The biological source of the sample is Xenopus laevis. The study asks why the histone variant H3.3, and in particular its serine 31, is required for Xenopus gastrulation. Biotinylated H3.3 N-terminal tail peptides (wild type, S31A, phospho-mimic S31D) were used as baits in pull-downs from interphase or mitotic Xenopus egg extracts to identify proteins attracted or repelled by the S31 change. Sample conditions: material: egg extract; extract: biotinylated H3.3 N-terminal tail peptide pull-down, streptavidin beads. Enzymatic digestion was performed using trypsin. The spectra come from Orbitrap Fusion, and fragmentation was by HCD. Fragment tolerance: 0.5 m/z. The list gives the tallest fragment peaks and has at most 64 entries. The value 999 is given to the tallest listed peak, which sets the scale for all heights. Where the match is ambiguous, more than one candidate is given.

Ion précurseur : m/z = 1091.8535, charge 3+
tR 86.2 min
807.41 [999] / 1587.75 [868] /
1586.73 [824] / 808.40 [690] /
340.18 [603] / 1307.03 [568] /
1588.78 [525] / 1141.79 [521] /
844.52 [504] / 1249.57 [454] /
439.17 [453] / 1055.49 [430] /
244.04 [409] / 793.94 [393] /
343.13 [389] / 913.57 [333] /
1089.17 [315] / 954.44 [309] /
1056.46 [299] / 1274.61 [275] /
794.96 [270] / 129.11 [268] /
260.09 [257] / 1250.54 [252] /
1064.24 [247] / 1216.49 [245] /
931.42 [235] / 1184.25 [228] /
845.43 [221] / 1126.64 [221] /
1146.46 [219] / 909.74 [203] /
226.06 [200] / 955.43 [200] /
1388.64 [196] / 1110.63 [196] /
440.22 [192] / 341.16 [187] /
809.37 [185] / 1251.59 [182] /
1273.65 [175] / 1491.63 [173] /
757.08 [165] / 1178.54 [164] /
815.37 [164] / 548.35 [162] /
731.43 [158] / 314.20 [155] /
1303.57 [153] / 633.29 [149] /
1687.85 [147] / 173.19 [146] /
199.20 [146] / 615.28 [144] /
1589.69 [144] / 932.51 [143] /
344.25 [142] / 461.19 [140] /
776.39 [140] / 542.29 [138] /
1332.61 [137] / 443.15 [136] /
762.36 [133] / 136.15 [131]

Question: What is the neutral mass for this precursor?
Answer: The expression (m/z − 1.00728) × 3 evaluates to 3272.539 Da.

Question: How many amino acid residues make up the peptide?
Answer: Length: 30 residues.

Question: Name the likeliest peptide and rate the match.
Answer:
1) NEVMKETVSQCPGANVPTDFATFPSTDFIK, 0.99

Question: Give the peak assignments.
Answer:
  129.11 y1-H2O
  226.06 b2-H2O
  244.04 b2
  260.09 y2
  343.13 b3
  731.43 b6
  793.94 y14^2
  807.41 y7
  815.37 b7-NH3
  844.52 b16^2
  931.42 b8
  932.51 b8 13C
  954.44 y8
  955.43 y8 13C
  1055.49 y9
  1056.46 y9 13C
  1126.64 y10
  1146.46 b10
  1249.57 b11
  1250.54 b11 13C
  1273.65 y11
  1388.64 y12
  1586.73 y14
  1587.75 y14 13C
  1687.85 b16

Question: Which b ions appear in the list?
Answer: b2, b3, b6, b8, b10, b11 and b16.

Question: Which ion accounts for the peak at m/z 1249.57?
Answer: The ion b11 gives the peak at m/z 1249.57; it corresponds to the first 11 residues (NEVMKETVSQC), charge 1+.